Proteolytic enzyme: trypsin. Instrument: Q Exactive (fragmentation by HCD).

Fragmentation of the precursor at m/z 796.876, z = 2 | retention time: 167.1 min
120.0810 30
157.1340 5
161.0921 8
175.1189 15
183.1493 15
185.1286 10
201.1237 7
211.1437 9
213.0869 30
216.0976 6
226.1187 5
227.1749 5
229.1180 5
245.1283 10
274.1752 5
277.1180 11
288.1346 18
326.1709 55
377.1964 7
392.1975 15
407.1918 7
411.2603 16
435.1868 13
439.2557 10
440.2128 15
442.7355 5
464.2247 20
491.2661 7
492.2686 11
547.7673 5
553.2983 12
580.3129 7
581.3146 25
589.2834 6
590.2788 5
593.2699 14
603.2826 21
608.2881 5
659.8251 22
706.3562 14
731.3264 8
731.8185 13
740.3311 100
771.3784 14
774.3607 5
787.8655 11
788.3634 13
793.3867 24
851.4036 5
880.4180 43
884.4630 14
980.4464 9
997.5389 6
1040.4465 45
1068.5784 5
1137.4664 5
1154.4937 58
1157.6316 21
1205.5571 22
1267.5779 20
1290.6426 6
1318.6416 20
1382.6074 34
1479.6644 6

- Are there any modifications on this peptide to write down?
  Yes, record carbamidomethylation on C6.

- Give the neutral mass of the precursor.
  Evaluating 2 × (m/z − 1.00728) gives 1591.737 Da.

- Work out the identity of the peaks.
  y1 (175.1189); y3 (377.1964); y4 (464.2247); y5 (593.2699); y8 (880.4180); y9 (1040.4465); y10 (1154.4937); y11 (1267.5779); y12 (1382.6074); y13 (1479.6644); y13^2+ (740.3311); b2 (211.1437); b3 (326.1709); b4 (439.2557); b5 (553.2983); y10-NH3 (1137.4664); y13-H2O^2+ (731.3264); y13-NH3^2+ (731.8185); a2 (183.1493); a4 (411.2603); precursor-H2O^2+ (787.8655); precursor-NH3^2+ (788.3634); int. DL-CO (201.1237); int. PD (213.0869); int. DL (229.1180); int. PDLN (440.2128)

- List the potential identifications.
  LPDLNC[+57.0215]TSVESAMR [confident, 98%]

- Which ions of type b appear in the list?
  b2, b3, b4 and b5.

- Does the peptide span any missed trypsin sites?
  No site was missed.